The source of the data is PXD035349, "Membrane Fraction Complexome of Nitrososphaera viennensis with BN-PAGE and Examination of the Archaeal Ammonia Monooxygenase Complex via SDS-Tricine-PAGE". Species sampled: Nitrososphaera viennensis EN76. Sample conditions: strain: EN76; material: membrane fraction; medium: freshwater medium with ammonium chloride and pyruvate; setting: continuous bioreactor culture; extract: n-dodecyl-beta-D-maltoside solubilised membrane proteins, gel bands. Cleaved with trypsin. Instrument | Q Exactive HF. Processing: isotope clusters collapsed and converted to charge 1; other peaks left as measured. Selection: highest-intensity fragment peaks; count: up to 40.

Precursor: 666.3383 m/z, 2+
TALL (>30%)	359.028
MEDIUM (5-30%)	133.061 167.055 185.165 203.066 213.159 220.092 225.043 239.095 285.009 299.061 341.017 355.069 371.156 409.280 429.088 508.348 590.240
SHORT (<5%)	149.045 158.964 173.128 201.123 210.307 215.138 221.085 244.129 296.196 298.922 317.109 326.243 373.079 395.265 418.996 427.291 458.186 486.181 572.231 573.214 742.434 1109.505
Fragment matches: 133.061 -> y1 | 220.092 -> y2 | 590.240 -> y6 | 213.159 -> b2 | 326.243 -> b3 | 427.291 -> b4 | 742.434 -> b7 | 203.066 -> y2-NH3 | 317.109 -> y3-H2O | 572.231 -> y6-H2O | 573.214 -> y6-NH3 | 409.280 -> b4-H2O | 508.348 -> b5-H2O | 185.165 -> a2 | 371.156 -> int(DPSA) | 458.186 -> int(PSADS)
Top hit: VILTVTDPSADSN 99%
Molecular formula: C56H94N14O23 | Explained intensity: 33% | Bond coverage: 6 of 12 | Protein: Uncharacterized protein (NVIE_016740, A0A060HS03) | Measured neutral mass: 1330.662 Da | Termini: one end was not made by the enzyme | Order not shown by the fragments: V1-I2, V5-D7, P8-D11